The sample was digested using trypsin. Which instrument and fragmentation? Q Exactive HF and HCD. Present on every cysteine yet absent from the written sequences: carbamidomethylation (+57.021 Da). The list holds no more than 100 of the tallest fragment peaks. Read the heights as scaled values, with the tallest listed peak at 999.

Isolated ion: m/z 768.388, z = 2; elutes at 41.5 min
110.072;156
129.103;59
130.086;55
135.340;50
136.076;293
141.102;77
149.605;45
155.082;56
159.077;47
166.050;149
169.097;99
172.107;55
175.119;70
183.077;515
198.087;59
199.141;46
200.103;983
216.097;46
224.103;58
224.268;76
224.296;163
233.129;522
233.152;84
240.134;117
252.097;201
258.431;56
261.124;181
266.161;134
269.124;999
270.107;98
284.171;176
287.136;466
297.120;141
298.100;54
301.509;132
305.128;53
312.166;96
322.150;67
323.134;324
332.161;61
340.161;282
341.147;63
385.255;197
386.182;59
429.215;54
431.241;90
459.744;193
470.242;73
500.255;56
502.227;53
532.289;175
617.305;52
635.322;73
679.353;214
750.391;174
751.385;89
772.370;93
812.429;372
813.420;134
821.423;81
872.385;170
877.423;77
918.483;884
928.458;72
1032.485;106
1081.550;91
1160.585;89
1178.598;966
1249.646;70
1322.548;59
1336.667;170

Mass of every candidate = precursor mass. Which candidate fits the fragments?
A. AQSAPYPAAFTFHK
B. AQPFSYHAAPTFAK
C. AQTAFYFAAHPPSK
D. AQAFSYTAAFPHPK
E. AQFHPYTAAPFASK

Candidate A. Matched b and y ions: 14 for A, 2 for B, 2 for C, 2 for D and 2 for E.

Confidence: 0.99
Peak labels: 110.07 imm H; 129.10 y1-H2O; 130.09 y1-NH3; 136.08 imm Y; 141.10 internal AP-CO; 159.08 internal SA; 169.10 internal AP; 172.11 a2; 183.08 b2-NH3; 198.09 internal QS-H2O; 200.10 b2; 216.10 internal QS; 233.13 internal PY-CO; 240.13 internal PAA; 261.12 internal PY; 266.16 y2-H2O; 269.12 b3-H2O; 270.11 b3-NH3; 284.17 y2; 287.14 b3; 332.16 internal APY; 340.16 b4-H2O; 341.15 b4-NH3; 386.18 internal TFH; 429.22 internal APYP; 431.24 y3; 459.74 y8^2+; 532.29 y4; 635.32 internal PAAFTF; 679.35 y5; 750.39 y6; 821.42 y7; 918.48 y8; 1081.55 y9; 1160.59 y10-H2O; 1178.60 y10; 1249.65 y11; 1336.67 y12